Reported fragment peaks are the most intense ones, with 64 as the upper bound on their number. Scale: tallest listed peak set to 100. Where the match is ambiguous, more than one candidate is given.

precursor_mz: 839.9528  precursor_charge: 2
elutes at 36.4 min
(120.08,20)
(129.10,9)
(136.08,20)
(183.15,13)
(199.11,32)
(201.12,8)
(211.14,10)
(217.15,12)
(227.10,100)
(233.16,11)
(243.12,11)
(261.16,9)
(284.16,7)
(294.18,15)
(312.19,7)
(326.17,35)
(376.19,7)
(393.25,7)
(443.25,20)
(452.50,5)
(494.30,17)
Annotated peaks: {"Imm-F": 120.08, "Imm-Y": 136.08, "y2": 217.15, "a2": 233.16, "b2": 261.16, "internal PIT-H2O": 294.18, "internal PIT": 312.19, "internal VPE": 326.17, "b3": 376.19, "y4": 443.25}
Assignment: LFDSYPITVTVPEVV (80%); or other (20%)
Precursor neutral mass: 1677.891 Da

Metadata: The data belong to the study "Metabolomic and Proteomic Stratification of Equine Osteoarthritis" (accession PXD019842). Derived from Equus caballus. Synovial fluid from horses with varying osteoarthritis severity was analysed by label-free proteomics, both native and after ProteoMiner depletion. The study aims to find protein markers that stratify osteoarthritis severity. The proteins underwent trypsin digestion. Spectrometer: Q Exactive.